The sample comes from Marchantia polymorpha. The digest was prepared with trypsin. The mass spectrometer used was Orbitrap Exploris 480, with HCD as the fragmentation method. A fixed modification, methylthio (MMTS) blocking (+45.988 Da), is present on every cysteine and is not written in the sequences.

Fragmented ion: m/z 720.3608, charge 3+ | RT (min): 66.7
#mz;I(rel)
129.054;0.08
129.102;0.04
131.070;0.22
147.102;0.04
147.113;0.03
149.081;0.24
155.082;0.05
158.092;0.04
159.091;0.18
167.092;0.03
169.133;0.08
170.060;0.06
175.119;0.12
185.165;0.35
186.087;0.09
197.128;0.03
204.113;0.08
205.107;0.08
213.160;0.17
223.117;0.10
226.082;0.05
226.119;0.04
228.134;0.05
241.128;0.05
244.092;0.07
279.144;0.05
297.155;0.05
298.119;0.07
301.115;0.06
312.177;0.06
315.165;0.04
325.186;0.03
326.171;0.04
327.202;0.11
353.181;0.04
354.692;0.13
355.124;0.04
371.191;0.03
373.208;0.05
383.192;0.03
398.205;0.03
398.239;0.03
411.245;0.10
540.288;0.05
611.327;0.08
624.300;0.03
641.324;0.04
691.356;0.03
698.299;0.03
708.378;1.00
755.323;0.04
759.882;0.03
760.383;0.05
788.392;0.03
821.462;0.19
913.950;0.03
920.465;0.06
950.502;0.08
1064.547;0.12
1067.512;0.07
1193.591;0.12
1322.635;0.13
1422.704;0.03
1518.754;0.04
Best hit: VLNADAGPVEENELPAEVHR
Reliability: 0.99
PTMs: none; Formula: C92H147N27O33; Bond coverage: 16 of 19; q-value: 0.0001; Measured neutral mass: 2158.061 Da; Order taken from the database: V1-L2, D5-A6, P8-V9
Assignments: 175.119 y1 | 312.177 y2 | 411.245 y3 | 540.288 y4 | 611.327 y5 | 708.378 y6 | 354.692 y6++ | 821.462 y7 | 950.502 y8 | 1064.547 y9 | 1193.591 y10 | 1322.635 y11 | 1518.754 y13 | 759.882 y13++ | 788.392 y14++ | 213.160 b2 | 327.202 b3 | 398.239 b4 | 641.324 b7 | 158.092 y1-NH3 | 691.356 y6-NH3 | 624.300 b7-NH3 | 185.165 a2 | 155.082 GP internal | 169.133 PV-CO internal | 186.087 NA internal | 197.128 PV internal | 226.082 EN-H2O internal | 226.119 AGP internal | 228.134 LN internal | 244.092 EN internal | 301.115 NAD internal | 325.186 AGPV internal | 326.171 PVE internal | 383.192 GPVE internal | 698.299 PVEENE internal | 760.383 y13++ isotope